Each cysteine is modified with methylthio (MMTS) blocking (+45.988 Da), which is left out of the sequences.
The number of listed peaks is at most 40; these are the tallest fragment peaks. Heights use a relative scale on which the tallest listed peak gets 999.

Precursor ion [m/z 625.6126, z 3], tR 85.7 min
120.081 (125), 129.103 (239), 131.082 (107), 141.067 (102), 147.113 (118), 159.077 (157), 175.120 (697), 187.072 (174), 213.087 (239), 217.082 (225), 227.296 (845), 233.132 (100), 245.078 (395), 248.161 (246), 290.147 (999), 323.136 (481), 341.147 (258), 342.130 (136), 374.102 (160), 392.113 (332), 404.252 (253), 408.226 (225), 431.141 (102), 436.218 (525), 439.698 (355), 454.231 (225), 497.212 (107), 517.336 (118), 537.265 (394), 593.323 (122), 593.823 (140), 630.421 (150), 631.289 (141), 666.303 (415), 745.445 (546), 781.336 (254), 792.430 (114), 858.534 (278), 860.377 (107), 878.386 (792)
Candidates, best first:
* (pyro)-QAASLLADEDPDETSSSR | firm
Modifications: cyclisation to pyroglutamate on the N-terminus
Error: -0.9 ppm
Share of listed intensity explained: 54%
What each peak is:
131.082,internal-AS-CO
141.067,internal-AS-H2O
159.077,internal-AS
175.120,y_1
187.072,internal-AD
213.087,internal-DP
217.082,internal-DE-CO
245.078,internal-DE
323.136,b_4-H2O
341.147,b_4
342.130,internal-EDP
431.141,internal-ADED
436.218,y_4
439.698,y_8(2+)
454.231,b_5
497.212,y_9(2+)
537.265,y_5
666.303,y_6
781.336,y_7
860.377,y_8-H2O
878.386,y_8

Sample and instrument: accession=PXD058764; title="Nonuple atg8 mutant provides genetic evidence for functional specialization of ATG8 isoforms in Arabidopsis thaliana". Organism: Arabidopsis thaliana. Sample conditions: strain: Col-0; material: seedlings, 7-day-old; extract: streptavidin pull-down of biotinylated proteins, on-bead trypsin digest. Proteins were digested with trypsin. Fragmentation was carried out by HCD, with Orbitrap Exploris 480 as the instrument.